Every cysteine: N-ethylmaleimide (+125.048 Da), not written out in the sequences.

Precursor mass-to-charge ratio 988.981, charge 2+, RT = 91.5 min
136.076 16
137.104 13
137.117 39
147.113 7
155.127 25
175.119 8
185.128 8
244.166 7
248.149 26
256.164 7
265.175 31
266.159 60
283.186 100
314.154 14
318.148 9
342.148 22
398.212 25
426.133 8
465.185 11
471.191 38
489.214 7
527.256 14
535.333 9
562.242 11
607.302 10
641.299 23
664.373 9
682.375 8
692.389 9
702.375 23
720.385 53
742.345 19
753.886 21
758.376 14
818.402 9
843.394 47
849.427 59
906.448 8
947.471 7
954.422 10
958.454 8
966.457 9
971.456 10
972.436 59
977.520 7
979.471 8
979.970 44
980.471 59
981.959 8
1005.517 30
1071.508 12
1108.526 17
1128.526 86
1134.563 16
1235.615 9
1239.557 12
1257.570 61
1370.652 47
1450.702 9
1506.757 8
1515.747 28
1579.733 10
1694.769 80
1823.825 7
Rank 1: CIEK(+8.01)LEGVETTNEDQK(+8.01)
Reliability: confident
Also possible: none
Molecular formula: C69[13C]12H133N17[15N]4O33S
Share of listed intensity explained: 81%
Cleavages seen: 14 of 15
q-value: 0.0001
Taxon: Drosophila melanogaster
Observed mass: 1975.947 Da
Fragment annotation: y1-H2O (137.117) | y1 (155.127) | y2-H2O (265.175) | y2-NH3 (266.159) | y2 (283.186) | a2 (314.154) | b2 (342.148) | y3 (398.212) | b3 (471.191) | y4 (527.256) | b4 (607.302) | y5 (641.299) | a5 (692.389) | b5-H2O (702.375) | b5 (720.385) | y6 (742.345) | y13 2+ (753.886) | y14 2+ (818.402) | y7 (843.394) | b6 (849.427) | b7 (906.448) | y8-H2O (954.422) | y8 (972.436) | a8 (977.520) | precursor-H2O 2+ (979.970) | precursor-NH3 2+ (980.471) | b8 (1005.517) | y9 (1071.508) | y10 (1128.526) | b9 (1134.563) | b10 (1235.615) | y11-H2O (1239.557) | y11 (1257.570) | y12 (1370.652) | b12 (1450.702) | y13 (1506.757) | b13 (1579.733) | b14 (1694.769)

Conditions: Species: Drosophila melanogaster. Sample details: strain: S2R+; material: cells; silac mix: Hakai knockdown (heavy) vs lacZ control knockdown (light), forward. Proteins were cut into peptides with trypsin. How were the spectra acquired? On Q Exactive Plus, using HCD.